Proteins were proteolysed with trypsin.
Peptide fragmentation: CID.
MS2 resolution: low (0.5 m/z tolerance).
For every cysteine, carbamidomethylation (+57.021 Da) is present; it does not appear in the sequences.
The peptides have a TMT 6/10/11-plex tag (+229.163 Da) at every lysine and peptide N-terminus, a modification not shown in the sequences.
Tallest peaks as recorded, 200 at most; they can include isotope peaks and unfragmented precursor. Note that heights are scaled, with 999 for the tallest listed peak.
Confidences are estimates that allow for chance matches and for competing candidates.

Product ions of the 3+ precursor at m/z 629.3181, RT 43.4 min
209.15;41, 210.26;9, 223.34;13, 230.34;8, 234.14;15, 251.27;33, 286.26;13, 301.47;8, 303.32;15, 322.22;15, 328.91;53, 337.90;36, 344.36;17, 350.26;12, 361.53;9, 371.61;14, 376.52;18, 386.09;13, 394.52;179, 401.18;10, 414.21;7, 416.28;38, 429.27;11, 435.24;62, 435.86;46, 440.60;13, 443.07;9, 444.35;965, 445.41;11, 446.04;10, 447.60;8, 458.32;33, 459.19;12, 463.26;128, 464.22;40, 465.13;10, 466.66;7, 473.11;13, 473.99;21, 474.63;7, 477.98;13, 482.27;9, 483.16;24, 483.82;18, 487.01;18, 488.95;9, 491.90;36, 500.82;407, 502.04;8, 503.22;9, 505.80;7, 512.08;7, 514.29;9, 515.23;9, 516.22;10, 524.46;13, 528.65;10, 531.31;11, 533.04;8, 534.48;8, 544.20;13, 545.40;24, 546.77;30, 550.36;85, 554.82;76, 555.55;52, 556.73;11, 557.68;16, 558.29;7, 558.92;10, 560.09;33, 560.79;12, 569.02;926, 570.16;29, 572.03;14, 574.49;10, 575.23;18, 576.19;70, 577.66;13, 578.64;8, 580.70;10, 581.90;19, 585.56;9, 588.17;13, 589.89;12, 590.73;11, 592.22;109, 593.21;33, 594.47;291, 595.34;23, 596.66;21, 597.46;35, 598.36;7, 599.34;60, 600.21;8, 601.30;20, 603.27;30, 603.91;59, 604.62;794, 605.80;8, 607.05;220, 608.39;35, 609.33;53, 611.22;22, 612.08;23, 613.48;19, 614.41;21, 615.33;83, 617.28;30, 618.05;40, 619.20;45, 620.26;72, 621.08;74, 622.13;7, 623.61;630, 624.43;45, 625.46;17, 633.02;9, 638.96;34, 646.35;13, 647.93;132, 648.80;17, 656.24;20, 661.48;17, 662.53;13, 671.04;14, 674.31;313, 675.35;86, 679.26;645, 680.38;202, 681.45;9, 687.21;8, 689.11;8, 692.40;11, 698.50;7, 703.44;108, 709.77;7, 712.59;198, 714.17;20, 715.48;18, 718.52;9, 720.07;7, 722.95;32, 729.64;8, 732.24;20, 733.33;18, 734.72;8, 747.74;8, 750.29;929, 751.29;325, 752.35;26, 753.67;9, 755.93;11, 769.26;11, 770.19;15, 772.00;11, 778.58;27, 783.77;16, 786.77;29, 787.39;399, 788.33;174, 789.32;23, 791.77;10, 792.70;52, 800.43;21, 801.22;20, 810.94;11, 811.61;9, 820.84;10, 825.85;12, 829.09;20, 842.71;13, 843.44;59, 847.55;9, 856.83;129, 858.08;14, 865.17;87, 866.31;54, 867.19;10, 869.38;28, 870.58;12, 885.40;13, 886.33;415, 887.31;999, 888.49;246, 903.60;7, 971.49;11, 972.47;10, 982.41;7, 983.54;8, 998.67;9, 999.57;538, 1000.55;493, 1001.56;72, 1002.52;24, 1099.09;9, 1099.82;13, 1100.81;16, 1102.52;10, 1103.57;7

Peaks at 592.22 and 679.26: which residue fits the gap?
A residue mass of 87.03, that of serine (S), matches the observed gap of 87.04.

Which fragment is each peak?
y3 +CQR at 463.26 | y4 +E at 592.22 | y5 +S at 679.26 | y6 +A at 750.29 | y7 +H at 887.31 | y7²⁺ at 444.35 | y8²⁺ +L at 500.82 | y9²⁺ +V at 550.36 | y10²⁺ +L at 607.05 | b2 +NN at 458.32 | b3 +S at 545.40 | b4 +E at 674.31 | b5 +L at 787.39 | b6 +V at 886.33 | b7 +L at 999.57 | b8²⁺ +H at 569.02 | b9²⁺ +A at 604.62 | b10²⁺ +S at 647.93 | b11²⁺ +E at 712.59 | b13²⁺ +CQ at 856.83 | y6-H2O at 732.24 | b11-H2O²⁺ at 703.44 | precursor-H2O³⁺ at 623.61 | b2 isotope at 459.19 | y3 isotope at 464.22 | y4 isotope at 593.21 | b4 isotope at 675.35 | y5 isotope at 680.38 | y6 isotope at 751.29 | b5 isotope at 788.33 | y7 isotope at 888.49

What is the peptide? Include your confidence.
NNSELVLHASECQR 99%

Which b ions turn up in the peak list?
b2, b3, b4, b5, b6, b7, b8, b9, b10, b11 and b13.

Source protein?
Trafficking protein particle complex subunit 9 (Trappc9, Q3U0M1), residues 924 to 937.

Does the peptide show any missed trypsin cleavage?
No site was missed.

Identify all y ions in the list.
y3, y4, y5, y6, y7, y8, y9 and y10.